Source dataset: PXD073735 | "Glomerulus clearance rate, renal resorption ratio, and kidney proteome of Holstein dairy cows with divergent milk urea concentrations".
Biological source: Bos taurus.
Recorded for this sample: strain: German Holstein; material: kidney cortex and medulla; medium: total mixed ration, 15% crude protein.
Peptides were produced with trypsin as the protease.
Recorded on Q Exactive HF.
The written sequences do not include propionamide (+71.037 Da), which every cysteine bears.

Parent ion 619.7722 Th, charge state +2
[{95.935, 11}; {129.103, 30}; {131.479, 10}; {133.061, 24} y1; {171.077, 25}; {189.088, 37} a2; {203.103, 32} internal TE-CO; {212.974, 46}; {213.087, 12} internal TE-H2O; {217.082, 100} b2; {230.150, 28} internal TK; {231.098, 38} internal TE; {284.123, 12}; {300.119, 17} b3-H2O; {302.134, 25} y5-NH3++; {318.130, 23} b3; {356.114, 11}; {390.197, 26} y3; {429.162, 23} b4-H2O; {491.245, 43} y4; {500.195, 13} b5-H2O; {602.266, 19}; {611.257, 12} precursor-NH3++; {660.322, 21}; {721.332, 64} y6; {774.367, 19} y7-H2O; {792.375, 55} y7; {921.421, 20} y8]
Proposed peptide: TDTEATETKEN, 0.99
Formula: C48H79N13O25
Matched intensity: 77%
Bond coverage: 7 of 10
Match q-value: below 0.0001
Protein match: Small ribosomal subunit protein bS16m (MRPS16, P82915)
Organism: Bos taurus
Observed mass: 1237.530 Da
Residues whose order the peaks leave open: T1-D2, T6-E7, K9-E10